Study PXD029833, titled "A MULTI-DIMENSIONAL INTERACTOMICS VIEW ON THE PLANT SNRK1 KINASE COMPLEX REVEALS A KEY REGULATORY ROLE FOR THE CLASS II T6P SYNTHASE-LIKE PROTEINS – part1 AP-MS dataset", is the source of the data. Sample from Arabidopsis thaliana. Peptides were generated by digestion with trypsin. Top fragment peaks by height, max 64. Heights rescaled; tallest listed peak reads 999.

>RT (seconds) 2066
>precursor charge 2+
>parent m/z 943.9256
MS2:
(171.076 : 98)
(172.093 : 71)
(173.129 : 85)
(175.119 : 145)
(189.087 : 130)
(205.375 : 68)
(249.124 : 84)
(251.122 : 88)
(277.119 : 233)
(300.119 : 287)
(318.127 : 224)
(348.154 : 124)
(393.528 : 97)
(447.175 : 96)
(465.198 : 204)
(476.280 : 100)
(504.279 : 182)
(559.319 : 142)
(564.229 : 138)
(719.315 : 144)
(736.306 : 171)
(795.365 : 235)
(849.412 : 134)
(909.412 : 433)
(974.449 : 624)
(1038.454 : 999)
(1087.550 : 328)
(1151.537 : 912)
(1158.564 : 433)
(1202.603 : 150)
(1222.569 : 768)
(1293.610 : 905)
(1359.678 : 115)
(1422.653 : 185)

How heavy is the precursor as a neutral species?
Take the m/z, subtract 1.00728, multiply what remains by 2, and you get 1885.837 Da.

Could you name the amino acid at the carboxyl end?
Arginine, R.

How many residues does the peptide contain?
A total of 17 residues.

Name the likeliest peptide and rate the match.
TSEFEAAIENGDM(ox)TSLR
Est. probability: 99%

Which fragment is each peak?
1038.454 [y9], 1151.537 [y10], 1293.610 [y12], 1222.569 [y11], 974.449 [y9-CH4SO], 909.412 [y8], 300.119 [b3-H2O], 795.365 [y7], 277.119 [int. EF], 318.127 [b3], 465.198 [b4], 1422.653 [y13], 736.306 [b7], 175.119 [y1], 559.319 [y5-CH4SO], 189.087 [b2], 348.154 [int. FEA], 476.280 [y4], 171.076 [b2-H2O], 249.124 [int. EF-CO]

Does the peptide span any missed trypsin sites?
The peptide contains none.

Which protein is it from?
Protein transport protein SEC31 homolog B (SEC31B, Q8L611), residues 408 to 424; it is shared, with other genes numbering 3.

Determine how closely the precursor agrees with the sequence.
Calculation gives m/z 943.9255, hence an error of +0.1 ppm.

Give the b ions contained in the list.
b2, b3, b4 and b7.